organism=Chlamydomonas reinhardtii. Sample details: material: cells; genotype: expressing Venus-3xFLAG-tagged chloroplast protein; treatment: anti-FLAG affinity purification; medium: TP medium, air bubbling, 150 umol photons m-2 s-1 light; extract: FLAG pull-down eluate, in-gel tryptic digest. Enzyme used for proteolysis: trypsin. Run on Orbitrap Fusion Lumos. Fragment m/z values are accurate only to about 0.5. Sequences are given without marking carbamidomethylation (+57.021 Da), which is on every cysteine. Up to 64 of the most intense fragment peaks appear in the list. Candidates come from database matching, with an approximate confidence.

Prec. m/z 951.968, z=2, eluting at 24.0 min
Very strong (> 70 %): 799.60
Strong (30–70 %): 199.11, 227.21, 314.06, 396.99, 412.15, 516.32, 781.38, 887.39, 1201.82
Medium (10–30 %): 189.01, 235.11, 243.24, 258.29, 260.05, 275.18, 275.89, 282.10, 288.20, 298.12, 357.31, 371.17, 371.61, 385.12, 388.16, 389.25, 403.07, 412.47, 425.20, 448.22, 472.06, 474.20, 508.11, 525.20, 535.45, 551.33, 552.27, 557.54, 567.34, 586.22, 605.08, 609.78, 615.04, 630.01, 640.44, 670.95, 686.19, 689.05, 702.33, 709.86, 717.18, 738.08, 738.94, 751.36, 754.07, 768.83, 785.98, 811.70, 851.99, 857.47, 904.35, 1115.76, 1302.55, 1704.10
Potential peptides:
- AEPESSTSAEDPSVKLQK, 0.99
Formula: C79H131N21O33 | Monoisotopic mass: 1901.9218 Da | Cleavages seen: 9 of 17 | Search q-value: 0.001 | Protein match: Cyanobacterial aminoacyl-tRNA synthetase CAAD domain-containing protein (CHLRE_10g433950v5, A8IAW5) | Residues: 39-56 | Measured neutral mass: 1901.921 Da
Peak annotations:
799.60  y7
516.32  y4
1201.82  y11
388.16  y3
298.12  b3
738.94  y14 2+
851.99  y16 2+
702.33  b7 or y6
275.18  y2
1302.55  y12
371.17  y3-NH3